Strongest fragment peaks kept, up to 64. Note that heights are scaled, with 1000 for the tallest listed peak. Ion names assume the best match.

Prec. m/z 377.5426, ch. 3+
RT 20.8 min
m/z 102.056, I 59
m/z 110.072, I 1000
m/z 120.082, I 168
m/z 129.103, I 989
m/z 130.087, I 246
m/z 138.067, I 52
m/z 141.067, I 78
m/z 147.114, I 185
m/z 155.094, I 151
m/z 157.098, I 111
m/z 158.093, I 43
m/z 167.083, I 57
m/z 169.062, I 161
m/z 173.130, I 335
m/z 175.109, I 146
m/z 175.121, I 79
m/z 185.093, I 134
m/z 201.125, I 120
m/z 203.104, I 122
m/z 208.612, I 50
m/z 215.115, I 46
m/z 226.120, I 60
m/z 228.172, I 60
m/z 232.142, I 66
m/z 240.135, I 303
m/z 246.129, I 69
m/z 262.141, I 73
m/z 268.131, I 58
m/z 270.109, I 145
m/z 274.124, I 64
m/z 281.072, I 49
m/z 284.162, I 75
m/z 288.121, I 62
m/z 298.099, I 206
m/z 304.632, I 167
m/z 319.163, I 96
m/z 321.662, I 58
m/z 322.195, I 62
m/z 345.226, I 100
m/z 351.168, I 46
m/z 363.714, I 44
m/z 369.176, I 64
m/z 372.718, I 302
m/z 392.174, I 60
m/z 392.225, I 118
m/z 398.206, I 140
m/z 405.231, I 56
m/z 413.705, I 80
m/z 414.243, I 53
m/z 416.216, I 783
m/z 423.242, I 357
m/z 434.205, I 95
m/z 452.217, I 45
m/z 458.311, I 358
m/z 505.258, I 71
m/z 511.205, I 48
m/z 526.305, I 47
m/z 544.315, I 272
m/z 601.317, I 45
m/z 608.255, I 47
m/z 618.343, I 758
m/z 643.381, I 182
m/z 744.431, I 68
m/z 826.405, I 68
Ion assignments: a1 102.056 | y1-H2O 129.103 | y1-NH3 130.087 | y1 147.114 | b2-H2O 169.062 | y4++ 208.612 | y2 262.141 | b3-H2O 268.131 | PGD internal 270.109 | y3 319.163 | y6++ 322.195 | y7-H2O++ 363.714 | b4-H2O 369.176 | y7++ 372.718 | y4-H2O 398.206 | y4 416.216 | y8++ 423.242 | y5-H2O 526.305 | y5 544.315 | y6 643.381 | y7 744.431
Sequence: EGVTTVKPGDK, probability 0.99
Modified residues: none; Precursor error: +7.1 ppm; Intensity explained: 42%; Backbone bonds with an ion: 8 of 10; Residues whose order the peaks leave open: E1-V3

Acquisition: The sample material stems from Homo sapiens. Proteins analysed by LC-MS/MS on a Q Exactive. Sample details: method: Q Exactive, LC-MS/MS. Which fragmentation method? HCD.